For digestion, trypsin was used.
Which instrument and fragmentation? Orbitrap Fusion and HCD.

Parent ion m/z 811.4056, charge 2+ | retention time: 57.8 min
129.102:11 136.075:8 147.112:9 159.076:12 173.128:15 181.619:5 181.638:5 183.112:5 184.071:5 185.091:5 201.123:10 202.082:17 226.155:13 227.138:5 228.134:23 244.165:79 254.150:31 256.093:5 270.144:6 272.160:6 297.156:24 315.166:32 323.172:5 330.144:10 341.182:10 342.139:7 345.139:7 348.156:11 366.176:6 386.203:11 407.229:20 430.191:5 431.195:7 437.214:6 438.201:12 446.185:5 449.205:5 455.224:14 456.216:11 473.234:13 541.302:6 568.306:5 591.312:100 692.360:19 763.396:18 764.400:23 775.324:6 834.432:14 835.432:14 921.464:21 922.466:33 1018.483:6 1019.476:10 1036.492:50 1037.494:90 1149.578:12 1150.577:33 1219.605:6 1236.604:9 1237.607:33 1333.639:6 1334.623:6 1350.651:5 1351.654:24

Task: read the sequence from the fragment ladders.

Precursor m/z 811.4056, charge 2+, neutral mass 1620.797 Da.

y series, reading in from the C-terminus, initial value water plus a proton (19.018):
y1 147.112: +128.094 = K
y2 244.165: +97.053 = P
y3 407.229: +163.064 = Y
y5 591.312: +184.083 = a gap that could be P + S
y6 692.360: +101.048 = T
y7 763.396: +71.036 = A
y8 834.432: +71.036 = A
y9 921.464: +87.032 = S
y10 1036.492: +115.028 = D
y11 1149.578: +113.086 = L/I
y12 1236.604: +87.026 = S
y13 1350.651: +114.047 = N
Step from the final y ion to the whole peptide (MH+): 271.15 = a gap, left open

We read the b series from the N-terminus, starting from a proton (1.007):
b2 159.076: +158.069 = a gap that could be A + S, or G + T
b3 272.160: +113.084 = L/I
b4 386.203: +114.043 = N
b5 473.234: +87.031 = S

Combined: [158.069]LNSLDSAAT[184.083]YPK. These steps give only the mass of each gap. L is written for L/I.

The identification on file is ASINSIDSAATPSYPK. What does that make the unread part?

158.069 Da is AS, whose residues add up to 158.069.
184.083 Da is PS, whose residues add up to 184.085.
The peptide's calculated mass is 1620.800 Da.

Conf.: firm, 99%
Fragment ions: 147.11 -> y1, 244.17 -> y2, 407.23 -> y3, 591.31 -> y5, 692.36 -> y6, 763.40 -> y7, 834.43 -> y8, 921.46 -> y9, 1036.49 -> y10, 1149.58 -> y11, 1236.60 -> y12, 1350.65 -> y13, 159.08 -> b2, 272.16 -> b3, 386.20 -> b4, 473.23 -> b5, 129.10 -> y1-H2O, 226.16 -> y2-H2O, 227.14 -> y2-NH3, 1018.48 -> y10-H2O, 254.15 -> b3-H2O, 455.22 -> b5-H2O, 568.31 -> b6-H2O, 173.13 -> int(SI-CO), 183.11 -> int(SI-H2O), 184.07 -> int(NS-H2O), 185.09 -> int(PS), 201.12 -> int(SI), 202.08 -> int(NS), 228.13 -> int(IN), 270.14 -> int(ATP), 297.16 -> int(SIN-H2O), 315.17 -> int(SIN), 330.14 -> int(PSY-H2O), 341.18 -> int(AATP), 345.14 -> int(DSAA), 348.16 -> int(PSY), 430.19 -> int(NSID), 449.21 -> int(TPSY), 136.08 -> immonium Y, 835.43 -> y8 13C